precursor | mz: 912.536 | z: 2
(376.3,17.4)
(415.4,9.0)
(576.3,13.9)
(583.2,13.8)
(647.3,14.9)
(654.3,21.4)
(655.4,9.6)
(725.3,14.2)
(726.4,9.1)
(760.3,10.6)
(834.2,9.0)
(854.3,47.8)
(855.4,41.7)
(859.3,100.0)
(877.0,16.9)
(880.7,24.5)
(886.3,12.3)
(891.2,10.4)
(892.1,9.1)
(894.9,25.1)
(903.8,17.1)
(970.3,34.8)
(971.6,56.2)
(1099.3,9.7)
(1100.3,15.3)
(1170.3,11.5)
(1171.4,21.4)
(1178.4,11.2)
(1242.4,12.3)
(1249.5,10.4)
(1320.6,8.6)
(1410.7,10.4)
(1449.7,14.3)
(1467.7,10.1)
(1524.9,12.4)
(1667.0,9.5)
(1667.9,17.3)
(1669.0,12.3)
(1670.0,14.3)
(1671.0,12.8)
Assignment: (tmt)-AGGPAAAEPLLAAEK(tmt)
Confidence: 99%
Explained intensity: 32%
Bond coverage: 9 of 14
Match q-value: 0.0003
Protein: Vesicle transport protein SFT2C (SFT2D3, Q587I9)
Taxon: Homo sapiens
Order not shown by the fragments: A1-G3, P4-A5, P9-L10, A13-E14
Peak identities: 376.3 [y1+], 415.4 [b3+], 576.3 [y3+], 583.2 [b5+], 647.3 [y4+], 654.3 [b6+], 655.4 [b6+ isotope], 725.3 [b7+], 760.3 [y5+], 854.3 [b8+], 903.8 [prec-H2O++], 970.3 [y7+], 1449.7 [y13-NH3+]

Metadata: Species: Homo sapiens. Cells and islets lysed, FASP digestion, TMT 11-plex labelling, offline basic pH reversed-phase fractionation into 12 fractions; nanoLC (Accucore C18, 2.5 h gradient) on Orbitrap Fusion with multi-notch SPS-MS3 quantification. Sample details: run type: fraction series; material: hiPSC-derived pancreatic endocrine cells and adult pancreatic islets (mixed in TMT pool); extract: basic pH reversed-phase peptide fraction. The proteins were cleaved with trypsin. Fragmentation: CID; instrument: Orbitrap Fusion. MS2 resolution: low (0.5 m/z tolerance).